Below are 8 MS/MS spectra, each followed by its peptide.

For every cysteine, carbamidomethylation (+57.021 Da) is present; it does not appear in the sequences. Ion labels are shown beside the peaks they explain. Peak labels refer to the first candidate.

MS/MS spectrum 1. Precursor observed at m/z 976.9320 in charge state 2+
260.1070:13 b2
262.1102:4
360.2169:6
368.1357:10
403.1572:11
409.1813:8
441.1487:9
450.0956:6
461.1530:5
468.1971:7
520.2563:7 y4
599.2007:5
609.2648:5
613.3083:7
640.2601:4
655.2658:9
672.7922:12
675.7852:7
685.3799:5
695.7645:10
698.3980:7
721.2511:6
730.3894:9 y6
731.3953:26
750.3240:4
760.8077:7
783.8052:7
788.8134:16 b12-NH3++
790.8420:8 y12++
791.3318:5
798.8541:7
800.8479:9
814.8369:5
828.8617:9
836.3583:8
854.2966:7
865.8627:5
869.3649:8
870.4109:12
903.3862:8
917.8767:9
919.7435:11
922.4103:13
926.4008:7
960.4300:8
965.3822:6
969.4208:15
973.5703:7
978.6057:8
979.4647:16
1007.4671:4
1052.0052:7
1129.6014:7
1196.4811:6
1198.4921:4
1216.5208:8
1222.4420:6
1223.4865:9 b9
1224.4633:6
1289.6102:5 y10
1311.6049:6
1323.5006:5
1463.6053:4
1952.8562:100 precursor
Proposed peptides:
#1 MQIMCCRNEPLCNKV [high]
Error: -3.3 ppm; Bond coverage: 5 of 14; Observed mass: 1951.849 Da

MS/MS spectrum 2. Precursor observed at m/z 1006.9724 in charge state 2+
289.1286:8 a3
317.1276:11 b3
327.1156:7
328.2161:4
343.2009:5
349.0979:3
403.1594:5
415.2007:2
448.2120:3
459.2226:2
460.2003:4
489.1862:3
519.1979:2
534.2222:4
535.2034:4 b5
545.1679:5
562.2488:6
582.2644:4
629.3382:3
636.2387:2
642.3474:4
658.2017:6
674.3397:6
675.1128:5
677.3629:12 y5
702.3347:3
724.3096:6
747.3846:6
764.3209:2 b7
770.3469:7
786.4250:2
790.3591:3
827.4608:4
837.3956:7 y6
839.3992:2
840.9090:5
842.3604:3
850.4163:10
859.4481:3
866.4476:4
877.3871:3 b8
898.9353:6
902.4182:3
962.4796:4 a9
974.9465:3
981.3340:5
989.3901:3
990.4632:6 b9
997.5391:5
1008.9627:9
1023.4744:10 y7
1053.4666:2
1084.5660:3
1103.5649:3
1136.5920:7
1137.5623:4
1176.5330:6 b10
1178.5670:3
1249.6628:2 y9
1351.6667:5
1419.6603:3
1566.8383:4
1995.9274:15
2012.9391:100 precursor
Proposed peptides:
#1 CGVMSQTLIWCLKCEK [high]
Error: -2.5 ppm; Bond coverage: 7 of 15; Observed mass: 2011.930 Da

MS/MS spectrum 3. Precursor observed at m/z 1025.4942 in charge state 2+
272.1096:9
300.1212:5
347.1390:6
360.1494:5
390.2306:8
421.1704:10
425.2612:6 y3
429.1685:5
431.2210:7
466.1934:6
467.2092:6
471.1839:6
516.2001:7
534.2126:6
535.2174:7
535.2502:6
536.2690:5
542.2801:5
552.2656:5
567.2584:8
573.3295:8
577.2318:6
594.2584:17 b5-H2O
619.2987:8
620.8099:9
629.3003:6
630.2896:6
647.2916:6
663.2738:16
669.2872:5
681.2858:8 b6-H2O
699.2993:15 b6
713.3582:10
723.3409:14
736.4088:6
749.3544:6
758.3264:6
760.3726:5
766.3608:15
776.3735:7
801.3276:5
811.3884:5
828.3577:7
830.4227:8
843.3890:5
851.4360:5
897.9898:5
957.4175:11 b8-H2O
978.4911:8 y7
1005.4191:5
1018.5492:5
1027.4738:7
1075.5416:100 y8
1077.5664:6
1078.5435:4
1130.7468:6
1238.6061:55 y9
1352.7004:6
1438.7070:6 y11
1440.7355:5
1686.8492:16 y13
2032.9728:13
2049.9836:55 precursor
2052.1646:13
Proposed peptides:
#1 FSETFSLYPQFMFHLR [high]
Error: -3.9 ppm; Bond coverage: 7 of 15; Observed mass: 2048.974 Da

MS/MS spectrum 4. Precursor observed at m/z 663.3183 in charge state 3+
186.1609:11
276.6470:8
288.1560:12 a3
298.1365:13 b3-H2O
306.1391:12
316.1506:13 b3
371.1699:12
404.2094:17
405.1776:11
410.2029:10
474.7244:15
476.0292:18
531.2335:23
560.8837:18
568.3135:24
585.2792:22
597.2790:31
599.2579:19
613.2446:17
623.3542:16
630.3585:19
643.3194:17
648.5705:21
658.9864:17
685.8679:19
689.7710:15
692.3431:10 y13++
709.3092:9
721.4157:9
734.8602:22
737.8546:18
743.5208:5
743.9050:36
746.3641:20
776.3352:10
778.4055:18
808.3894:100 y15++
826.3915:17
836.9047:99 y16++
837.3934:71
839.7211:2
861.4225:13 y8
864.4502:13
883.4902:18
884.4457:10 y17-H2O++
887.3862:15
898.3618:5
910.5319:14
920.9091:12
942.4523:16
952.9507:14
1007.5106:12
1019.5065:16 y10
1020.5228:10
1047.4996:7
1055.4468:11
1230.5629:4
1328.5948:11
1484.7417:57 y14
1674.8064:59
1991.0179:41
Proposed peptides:
#1 DSIGMTVHQGTENVSSTPK [high]
Error: +0.7 ppm; Bond coverage: 6 of 18; Observed mass: 1986.933 Da

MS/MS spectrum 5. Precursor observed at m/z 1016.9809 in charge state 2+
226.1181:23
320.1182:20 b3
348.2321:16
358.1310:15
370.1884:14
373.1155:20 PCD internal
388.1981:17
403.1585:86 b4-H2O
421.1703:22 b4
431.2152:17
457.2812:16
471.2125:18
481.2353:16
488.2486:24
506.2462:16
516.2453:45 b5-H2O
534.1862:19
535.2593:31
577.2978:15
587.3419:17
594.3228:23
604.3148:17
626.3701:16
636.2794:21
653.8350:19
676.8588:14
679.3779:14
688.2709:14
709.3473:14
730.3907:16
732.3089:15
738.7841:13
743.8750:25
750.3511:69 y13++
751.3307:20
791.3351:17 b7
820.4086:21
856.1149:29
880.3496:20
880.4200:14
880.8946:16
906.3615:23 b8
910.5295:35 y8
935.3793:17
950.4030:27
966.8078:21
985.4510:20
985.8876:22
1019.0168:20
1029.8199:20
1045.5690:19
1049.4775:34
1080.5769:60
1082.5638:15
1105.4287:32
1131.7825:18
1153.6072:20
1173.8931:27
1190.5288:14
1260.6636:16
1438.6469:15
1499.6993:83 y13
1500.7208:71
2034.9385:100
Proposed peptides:
#1 GDFTIPCDCGPPLSDLLR [high]
Error: +3.9 ppm; Bond coverage: 6 of 17; Observed mass: 2031.947 Da

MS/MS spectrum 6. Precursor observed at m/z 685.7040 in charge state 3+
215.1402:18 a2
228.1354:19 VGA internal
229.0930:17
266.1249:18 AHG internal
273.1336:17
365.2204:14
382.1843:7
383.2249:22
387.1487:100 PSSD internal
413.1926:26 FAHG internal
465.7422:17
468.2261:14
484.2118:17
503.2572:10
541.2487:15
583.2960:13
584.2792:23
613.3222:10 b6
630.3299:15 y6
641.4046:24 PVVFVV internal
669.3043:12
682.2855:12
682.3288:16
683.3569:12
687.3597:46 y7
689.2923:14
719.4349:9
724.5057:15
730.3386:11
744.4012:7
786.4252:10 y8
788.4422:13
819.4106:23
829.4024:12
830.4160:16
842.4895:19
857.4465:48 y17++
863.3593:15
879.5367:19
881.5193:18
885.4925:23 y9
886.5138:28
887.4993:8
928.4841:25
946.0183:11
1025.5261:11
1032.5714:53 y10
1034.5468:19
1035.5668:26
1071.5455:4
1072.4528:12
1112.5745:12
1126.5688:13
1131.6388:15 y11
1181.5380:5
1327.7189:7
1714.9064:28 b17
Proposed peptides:
#1 ELVPSSDPVVFVVGAFAHGK [high]
Error: +3.2 ppm; Bond coverage: 9 of 19; Observed mass: 2054.090 Da

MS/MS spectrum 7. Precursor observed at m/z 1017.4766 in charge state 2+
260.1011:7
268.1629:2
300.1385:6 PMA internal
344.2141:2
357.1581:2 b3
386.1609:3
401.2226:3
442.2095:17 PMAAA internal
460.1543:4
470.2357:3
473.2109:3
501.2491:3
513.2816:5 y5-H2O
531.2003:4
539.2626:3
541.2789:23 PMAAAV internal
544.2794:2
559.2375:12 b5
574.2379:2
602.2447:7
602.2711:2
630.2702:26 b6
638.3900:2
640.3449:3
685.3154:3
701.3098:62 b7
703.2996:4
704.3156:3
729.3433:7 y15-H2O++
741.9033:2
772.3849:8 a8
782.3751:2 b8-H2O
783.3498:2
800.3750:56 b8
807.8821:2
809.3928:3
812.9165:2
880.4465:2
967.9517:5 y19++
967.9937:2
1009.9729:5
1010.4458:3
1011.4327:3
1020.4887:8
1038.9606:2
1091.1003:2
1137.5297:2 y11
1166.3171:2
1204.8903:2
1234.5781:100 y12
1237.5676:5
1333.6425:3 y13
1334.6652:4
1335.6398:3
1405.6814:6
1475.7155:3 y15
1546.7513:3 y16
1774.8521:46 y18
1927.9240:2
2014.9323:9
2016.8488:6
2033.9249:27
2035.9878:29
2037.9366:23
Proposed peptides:
#1 VCPMAAAVPESSATMSTAPR [high]
Error: +0.3 ppm; Bond coverage: 9 of 19; Observed mass: 2032.939 Da

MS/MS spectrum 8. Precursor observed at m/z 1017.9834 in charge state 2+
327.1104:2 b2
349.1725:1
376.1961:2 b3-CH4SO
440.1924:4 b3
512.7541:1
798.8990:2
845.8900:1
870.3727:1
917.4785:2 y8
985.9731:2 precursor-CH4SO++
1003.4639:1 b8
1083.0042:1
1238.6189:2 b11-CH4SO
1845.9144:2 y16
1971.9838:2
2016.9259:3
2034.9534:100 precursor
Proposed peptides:
#1 (ac)-M(ox)HLPESLHDLADNETVR [high]
Error: +2.3 ppm; Bond coverage: 5 of 16; Observed mass: 2033.952 Da

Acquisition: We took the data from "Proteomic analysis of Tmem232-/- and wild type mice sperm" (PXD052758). Sample organism: Mus musculus. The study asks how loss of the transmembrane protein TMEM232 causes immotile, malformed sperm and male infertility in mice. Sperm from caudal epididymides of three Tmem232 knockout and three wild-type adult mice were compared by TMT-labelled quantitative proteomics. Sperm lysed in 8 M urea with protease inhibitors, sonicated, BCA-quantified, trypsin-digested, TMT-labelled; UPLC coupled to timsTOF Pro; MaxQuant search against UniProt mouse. Peptides were generated by digestion with trypsin. Recorded on timsTOF Pro. The peak lists were processed by MaxQuant, which moves fragments of known charge to their 1+ m/z.